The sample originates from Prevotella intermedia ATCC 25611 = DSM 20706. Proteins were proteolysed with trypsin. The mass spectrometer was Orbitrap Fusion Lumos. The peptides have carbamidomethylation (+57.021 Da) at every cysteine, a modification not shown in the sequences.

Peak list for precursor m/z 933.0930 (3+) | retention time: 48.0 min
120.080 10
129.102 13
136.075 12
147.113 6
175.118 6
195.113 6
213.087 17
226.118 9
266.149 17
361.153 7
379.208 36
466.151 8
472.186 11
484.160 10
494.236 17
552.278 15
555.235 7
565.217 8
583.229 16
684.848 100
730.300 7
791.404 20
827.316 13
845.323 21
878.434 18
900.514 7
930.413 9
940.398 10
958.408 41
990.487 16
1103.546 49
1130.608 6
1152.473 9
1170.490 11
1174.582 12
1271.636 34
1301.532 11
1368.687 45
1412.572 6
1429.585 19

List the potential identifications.
1. ECGHVFDLPDMQPPAPQSPSIDGFR (firm)

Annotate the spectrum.
175.118 y_1 | 379.208 y_3 | 494.236 y_4 | 791.404 y_7 | 878.434 y_8 | 1103.546 y_10 | 552.278 y_10 2+ | 1174.582 y_11 | 1271.636 y_12 | 1368.687 y_13 | 684.848 y_13 2+ | 484.160 b_4 | 583.229 b_5 | 730.300 b_6 | 845.323 b_7 | 958.408 b_8 | 1170.490 b_10 | 1301.532 b_11 | 1429.585 b_12 | 466.151 b_4-H2O | 565.217 b_5-H2O | 827.316 b_7-H2O | 940.398 b_8-H2O | 1152.473 b_10-H2O | 555.235 a_5 | 930.413 a_8 | 195.113 int(PP) | 213.087 int(PD) | 226.118 int(QP) | 266.149 int(PPA) | 472.186 int(PDMQ) | 120.080 imm. F